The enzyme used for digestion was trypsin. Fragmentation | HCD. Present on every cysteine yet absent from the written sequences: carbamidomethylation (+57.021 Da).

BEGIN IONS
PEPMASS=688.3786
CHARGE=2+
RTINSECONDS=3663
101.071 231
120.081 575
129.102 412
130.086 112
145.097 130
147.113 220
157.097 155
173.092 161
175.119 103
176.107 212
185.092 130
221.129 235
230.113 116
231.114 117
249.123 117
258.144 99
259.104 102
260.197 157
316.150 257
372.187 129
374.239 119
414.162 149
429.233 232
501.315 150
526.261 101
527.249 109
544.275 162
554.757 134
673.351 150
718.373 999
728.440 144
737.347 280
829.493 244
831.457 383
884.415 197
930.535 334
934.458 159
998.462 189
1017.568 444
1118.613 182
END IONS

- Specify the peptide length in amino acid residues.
  Residue count: 13.

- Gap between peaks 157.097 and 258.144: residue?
  The step is 101.047; threonine (T) has residue mass 101.048 and matches it.

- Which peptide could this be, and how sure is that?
  GVTTSTTNIQVVR (0.99)

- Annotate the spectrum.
  y1 (175.12), y4 (501.32), y6 (728.44), y7 (829.49), y8 (930.54), y9 (1017.57), y10 (1118.61), b2 (157.10), b3 (258.14), a2 (129.10), imm(Q) (101.07)

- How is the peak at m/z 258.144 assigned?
  The annotation at m/z 258.144 is b3, which stands for the first 3 residues (GVT), charge 1+.

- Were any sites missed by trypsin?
  It has none.